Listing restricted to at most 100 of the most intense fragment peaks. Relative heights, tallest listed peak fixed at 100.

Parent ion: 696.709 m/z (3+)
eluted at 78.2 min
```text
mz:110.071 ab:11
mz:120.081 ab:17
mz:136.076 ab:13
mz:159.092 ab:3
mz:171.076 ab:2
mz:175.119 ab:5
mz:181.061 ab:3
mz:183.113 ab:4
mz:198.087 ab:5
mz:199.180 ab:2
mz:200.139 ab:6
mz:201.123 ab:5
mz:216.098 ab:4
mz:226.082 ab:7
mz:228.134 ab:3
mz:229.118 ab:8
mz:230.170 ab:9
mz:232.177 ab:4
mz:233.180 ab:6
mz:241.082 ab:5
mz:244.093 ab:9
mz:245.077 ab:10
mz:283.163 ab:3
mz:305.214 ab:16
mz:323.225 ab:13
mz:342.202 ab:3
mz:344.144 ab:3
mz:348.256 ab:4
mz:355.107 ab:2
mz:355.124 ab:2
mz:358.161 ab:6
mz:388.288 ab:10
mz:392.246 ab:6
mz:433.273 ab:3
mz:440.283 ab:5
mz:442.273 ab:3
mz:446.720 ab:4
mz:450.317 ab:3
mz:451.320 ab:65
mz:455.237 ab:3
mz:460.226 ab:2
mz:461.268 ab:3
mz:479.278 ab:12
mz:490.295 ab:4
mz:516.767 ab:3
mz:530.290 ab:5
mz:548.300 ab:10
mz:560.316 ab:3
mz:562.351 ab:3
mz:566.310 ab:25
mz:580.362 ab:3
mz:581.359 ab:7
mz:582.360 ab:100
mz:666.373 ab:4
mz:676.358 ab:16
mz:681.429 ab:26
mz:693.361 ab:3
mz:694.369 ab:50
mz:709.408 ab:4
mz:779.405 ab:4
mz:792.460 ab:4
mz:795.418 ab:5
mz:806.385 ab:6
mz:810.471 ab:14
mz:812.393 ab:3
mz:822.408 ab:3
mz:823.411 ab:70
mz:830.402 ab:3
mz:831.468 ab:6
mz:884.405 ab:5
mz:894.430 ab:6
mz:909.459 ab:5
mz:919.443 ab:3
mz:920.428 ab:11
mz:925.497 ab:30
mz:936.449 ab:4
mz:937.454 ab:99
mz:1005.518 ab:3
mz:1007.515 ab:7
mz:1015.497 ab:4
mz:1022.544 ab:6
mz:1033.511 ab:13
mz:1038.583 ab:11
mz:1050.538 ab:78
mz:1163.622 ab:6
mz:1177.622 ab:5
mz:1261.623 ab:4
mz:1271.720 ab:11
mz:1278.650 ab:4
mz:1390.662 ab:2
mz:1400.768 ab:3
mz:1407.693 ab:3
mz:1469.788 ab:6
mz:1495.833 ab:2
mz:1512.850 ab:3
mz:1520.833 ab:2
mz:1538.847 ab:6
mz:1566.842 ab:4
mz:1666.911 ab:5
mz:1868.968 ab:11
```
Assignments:
- 451.320: y1 +K(+304.21)
- 582.360: y2 +M
- 681.429: y3 +V
- 810.471: y4 +E
- 925.497: y5 +D
- 1038.583: y6 +L
- 392.246: b1 +(+304.21)-S
- 479.278: b2 +S
- 566.310: b3 +S
- 694.369: b4 +Q
- 823.411: b5 +E
- 937.454: b6 +N
- 1050.538: b7 +L
- 1163.622: b8 +L
- 1278.650: b9 +D
- 1407.693: b10 +E
- 792.460: y4-H2O
- 461.268: b2-H2O
- 548.300: b3-H2O
- 676.358: b4-H2O
- 806.385: b5-NH3
- 919.443: b6-H2O
- 920.428: b6-NH3
- 1033.511: b7-NH3
- 1261.623: b9-NH3
- 1390.662: b10-NH3
- 666.373: a4
- 795.418: a5
- 909.459: a6
- 1022.544: a7
- 198.087: internal SQ-H2O
- 200.139: internal NL-CO
- 201.123: internal LD-CO
- 216.098: internal SQ
- 226.082: internal EN-H2O
- 228.134: internal NL
- 229.118: internal LD
- 244.093: internal EN
- 245.077: internal DE
- 342.202: internal LLD
- 344.144: internal DEV
- 358.161: internal LDE
- 305.214: cleaved tag
Candidate sequences:
- (+304.21)-SSSQENLLDEVMK(+304.21) [0.99]
Molecular formula: C76[13C]14H152N18[15N]4O31S | Theoretical neutral mass: 2087.1066 Da | Bond coverage: 12 of 12 | Source protein: Coiled coil domain containing 88A (Ccdc88a, A0ABK0LW68) | Position in protein: 1702-1714 | Stretches of unproven order: none

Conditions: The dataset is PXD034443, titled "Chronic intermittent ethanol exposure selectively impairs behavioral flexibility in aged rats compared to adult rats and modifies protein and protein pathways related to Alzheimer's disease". This sample is of Rattus norvegicus origin. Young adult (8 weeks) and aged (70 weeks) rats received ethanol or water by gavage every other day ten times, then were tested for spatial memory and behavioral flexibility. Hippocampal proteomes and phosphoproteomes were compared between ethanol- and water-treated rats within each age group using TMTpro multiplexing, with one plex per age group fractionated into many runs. Digestion: trypsin. The instrument used was Q Exactive HF.